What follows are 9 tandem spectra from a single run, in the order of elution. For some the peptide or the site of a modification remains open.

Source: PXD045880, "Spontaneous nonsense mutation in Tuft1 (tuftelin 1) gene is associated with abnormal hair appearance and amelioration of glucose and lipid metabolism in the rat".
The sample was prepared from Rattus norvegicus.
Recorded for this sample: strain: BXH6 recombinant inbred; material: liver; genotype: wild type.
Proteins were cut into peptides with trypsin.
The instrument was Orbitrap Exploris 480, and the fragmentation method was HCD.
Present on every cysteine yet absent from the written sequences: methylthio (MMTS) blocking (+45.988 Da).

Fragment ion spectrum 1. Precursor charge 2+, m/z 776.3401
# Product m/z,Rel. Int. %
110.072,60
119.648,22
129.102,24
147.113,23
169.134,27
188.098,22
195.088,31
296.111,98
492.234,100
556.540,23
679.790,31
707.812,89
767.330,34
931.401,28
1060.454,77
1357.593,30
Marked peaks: Imm-H (110.072), y1-18 (129.102), y1 (147.113), b2 (195.088), y2 (296.111), y4 (492.234), y13(2+) (707.812), parent-18(2+) (767.330), b9 (931.401), b10 (1060.454), y12 (1357.593)
Putative peptide: HGPHESSAQEPVCK
Posterior probability: 90%
Measured neutral mass: 1550.666 Da

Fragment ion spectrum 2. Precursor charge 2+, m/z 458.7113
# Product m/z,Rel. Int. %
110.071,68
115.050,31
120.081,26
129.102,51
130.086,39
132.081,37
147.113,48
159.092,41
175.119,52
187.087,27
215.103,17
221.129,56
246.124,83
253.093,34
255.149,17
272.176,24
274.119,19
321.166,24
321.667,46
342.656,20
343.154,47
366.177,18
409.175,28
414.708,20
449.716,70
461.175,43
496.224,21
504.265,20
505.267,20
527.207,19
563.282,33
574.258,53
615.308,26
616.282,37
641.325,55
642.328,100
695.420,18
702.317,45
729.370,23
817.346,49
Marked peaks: Imm-H (110.071), y1 (175.119), b2 (215.103), y6(2+) (409.175), y3 (461.175), y4 (574.258), y5 (702.317), y6 (817.346)
Putative peptide: VDQICHR
Posterior probability: 99%
Measured neutral mass: 915.408 Da

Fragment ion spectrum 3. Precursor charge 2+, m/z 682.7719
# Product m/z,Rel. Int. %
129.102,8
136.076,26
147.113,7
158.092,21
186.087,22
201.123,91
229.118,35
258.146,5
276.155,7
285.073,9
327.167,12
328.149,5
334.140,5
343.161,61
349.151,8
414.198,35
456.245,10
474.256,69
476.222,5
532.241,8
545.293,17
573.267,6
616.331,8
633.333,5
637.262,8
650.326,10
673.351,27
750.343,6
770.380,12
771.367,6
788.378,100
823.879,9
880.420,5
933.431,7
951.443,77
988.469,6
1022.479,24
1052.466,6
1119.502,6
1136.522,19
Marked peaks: Imm-Y (136.076), y1-17 (158.092), a2 (285.073), y5-64 (573.267), y5 (637.262), y6 (750.343), y9-64 (988.469), y9 (1052.466)
Putative peptide: YCSSQIDAEM[+15.9949]R
Posterior probability: 90%
Measured neutral mass: 1363.529 Da
Probable co-eluting peptide: DINAYNGAAPTEK, 2+, precursor 682.33. Ions: y1 (147.113), b2 (229.118), y2 (276.155), b3 (343.161), b4 (414.198), y4 (474.256), y5 (545.293), y6 (616.331), y7 (673.351)

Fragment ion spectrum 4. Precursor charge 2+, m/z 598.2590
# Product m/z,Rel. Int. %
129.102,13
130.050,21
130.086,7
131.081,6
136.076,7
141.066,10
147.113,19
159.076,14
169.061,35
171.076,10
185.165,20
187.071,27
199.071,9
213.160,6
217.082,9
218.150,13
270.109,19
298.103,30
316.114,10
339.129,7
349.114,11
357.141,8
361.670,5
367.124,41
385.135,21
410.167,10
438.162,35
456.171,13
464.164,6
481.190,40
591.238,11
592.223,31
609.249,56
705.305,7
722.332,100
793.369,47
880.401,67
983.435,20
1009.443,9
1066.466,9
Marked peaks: y1-18 (129.102), y1-17 (130.086), y1 (147.113), a2 (159.076), b2-18 (169.061), b2 (187.071), ES-18 internal (199.071), ES internal (217.082), y2 (218.150), b3-18 (298.103), b3 (316.114), y6(2+) (361.670), b4-18 (385.135), b5-18 (456.171), y4-17 (464.164), y4 (481.190), y5-17 (592.223), y5 (609.249), y6-17 (705.305), y6 (722.332), y7 (793.369), y8 (880.401), y9 (1009.443), y10 (1066.466)
Putative peptide: EGESALQNCAK
Posterior probability: 99%
Measured neutral mass: 1194.503 Da

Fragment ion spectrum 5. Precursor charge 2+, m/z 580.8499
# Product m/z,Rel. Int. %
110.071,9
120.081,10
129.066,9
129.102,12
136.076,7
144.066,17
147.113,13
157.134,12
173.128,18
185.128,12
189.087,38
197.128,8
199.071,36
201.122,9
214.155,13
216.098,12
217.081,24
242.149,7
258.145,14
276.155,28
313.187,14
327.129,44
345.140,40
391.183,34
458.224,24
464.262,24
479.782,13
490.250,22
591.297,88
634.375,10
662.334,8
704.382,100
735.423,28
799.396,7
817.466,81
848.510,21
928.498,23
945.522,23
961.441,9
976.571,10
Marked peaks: y1-18 (129.102), y1 (147.113), a2 (157.134), b2 (185.128), b3 (313.187), y9-18(2+) (479.782), y6 (634.375), y7 (735.423), y8 (848.510), y9 (976.571)
Putative peptide: LAQLTTATLTK
Posterior probability: 90%
Measured neutral mass: 1159.685 Da

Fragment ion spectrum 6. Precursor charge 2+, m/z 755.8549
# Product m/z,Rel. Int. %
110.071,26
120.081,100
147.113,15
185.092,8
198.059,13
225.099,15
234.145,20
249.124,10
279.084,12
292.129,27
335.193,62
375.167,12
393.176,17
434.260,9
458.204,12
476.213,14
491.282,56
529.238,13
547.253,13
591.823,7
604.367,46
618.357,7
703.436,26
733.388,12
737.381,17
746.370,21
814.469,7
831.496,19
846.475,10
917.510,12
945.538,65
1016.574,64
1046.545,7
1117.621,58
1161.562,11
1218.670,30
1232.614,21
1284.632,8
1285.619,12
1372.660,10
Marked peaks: b2 (279.084), y6 (618.357), y7 (733.388), y8 (846.475), y9 (917.510), y10 (1046.545), y11 (1161.562), y12 (1232.614)
Putative peptide: MM[+15.9949]ADEALDSGLVSR
Posterior probability: 65%
Runners-up: M[+15.9949]MADEALDSGLVSR (25%)
Localization is not certain.
Measured neutral mass: 1509.695 Da

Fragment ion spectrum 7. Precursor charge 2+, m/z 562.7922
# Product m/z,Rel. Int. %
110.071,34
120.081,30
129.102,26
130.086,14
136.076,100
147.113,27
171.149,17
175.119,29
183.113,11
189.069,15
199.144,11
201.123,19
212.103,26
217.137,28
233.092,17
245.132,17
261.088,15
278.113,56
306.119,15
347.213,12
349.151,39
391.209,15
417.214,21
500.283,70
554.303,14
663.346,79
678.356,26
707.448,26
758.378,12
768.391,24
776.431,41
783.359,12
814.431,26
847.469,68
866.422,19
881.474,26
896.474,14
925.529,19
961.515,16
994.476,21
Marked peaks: Imm-Y (136.076), y1 (175.119), b2-17 (261.088), b2 (278.113), b3 (349.151), y4 (500.283), y5 (663.346), y6 (776.431), y7 (847.469), y8 (961.515)
Putative peptide: YNALYPLDR
Posterior probability: 99%
Measured neutral mass: 1123.570 Da

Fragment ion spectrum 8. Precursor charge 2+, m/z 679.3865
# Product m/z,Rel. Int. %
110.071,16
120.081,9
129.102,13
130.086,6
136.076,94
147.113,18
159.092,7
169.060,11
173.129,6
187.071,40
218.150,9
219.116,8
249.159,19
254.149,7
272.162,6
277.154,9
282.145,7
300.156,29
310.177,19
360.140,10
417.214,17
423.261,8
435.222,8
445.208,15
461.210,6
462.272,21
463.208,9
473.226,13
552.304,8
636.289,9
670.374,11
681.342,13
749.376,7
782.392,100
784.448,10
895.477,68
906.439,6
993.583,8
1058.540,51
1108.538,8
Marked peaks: Imm-H (110.071), Imm-F (120.081), y1-18 (129.102), y1-17 (130.086), y1 (147.113), y2 (218.150), y4 (462.272), parent-18(2+) (670.374), y9 (993.583)
Putative peptide: AGVHTFLGIPFAK
Posterior probability: 90%
Measured neutral mass: 1356.758 Da
Probable co-eluting peptide: EGLYITEEIYK, 2+, precursor 679.35. Ions: b2 (187.071), b3 (300.156), y2 (310.177), y3 (423.261), y4 (552.304), y5 (681.342), y6 (782.392), y7 (895.477), y8 (1058.540)

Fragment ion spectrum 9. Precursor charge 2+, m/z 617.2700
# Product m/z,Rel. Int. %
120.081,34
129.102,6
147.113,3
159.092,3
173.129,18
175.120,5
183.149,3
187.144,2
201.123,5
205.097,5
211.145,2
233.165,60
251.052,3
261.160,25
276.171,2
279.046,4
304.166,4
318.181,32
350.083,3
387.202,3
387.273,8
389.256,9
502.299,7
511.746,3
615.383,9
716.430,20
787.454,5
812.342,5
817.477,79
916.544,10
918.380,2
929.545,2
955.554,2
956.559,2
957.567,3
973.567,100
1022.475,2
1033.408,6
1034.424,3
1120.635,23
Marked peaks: Imm-F (120.081), y1-18 (129.102), y1 (147.113), a2 (173.129), b2 (201.123), y2-18 (276.171), y7 (918.380), y8 (1033.408)
Putative peptide: SLDDFNCVFK
Posterior probability: 90%
Measured neutral mass: 1232.525 Da
Probable co-eluting peptide: IFGVTTLDIVR, 2+, precursor 617.36. Ions: y1 (175.120), b2 (261.160), b3 (318.181), y3 (387.273), y4 (502.299), y5 (615.383), y6 (716.430), y7 (817.477), y8 (916.544), y9 (973.567), y10 (1120.635)